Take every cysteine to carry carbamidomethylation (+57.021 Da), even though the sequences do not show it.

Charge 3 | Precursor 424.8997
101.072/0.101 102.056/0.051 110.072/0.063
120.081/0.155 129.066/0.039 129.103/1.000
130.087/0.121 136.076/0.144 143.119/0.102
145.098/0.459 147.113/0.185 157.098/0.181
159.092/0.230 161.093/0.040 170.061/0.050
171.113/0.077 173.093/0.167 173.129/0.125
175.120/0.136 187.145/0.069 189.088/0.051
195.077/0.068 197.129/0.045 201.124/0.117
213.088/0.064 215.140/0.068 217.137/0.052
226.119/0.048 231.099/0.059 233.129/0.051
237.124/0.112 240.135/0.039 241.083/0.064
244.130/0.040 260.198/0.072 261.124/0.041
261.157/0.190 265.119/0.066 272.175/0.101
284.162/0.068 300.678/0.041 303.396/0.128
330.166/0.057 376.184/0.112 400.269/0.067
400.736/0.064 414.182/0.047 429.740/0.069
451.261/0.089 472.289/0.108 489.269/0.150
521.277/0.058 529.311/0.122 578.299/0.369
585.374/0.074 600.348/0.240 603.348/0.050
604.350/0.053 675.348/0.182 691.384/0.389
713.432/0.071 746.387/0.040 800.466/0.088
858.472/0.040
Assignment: EELTSLAEKPR
Confidence in the match: 0.99
Could also be: none in contention
Modifications: none | Formula: C54H93N15O20 | Calculated mass: 1271.6721 Da | Bonds covered: 8 of 10 | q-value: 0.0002 | Residues whose order the peaks leave open: E1-L3
Assigned peaks: 175.120 = y_1; 272.175 = y_2; 400.269 = y_3; 529.311 = y_4; 600.348 = y_5; 300.678 = y_5^2; 713.432 = y_6; 800.466 = y_7; 400.736 = y_7^2; 451.261 = y_8^2; 241.083 = b_2-H2O; 102.056 = a_1; 231.099 = a_2
Apparently also in the isolation window: TAWLDNK (2+), giving 147.113 = y_1; 173.093 = b_2; 261.157 = y_2; 376.184 = y_3; 489.269 = y_4; 675.348 = y_5; 746.387 = y_6

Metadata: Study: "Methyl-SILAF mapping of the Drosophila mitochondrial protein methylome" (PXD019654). Species of origin: Drosophila melanogaster. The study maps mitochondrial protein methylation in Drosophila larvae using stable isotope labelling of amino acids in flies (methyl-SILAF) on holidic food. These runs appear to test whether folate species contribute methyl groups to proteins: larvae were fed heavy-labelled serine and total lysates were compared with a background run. The proteins were cleaved with trypsin. Precursor fragmentation: HCD.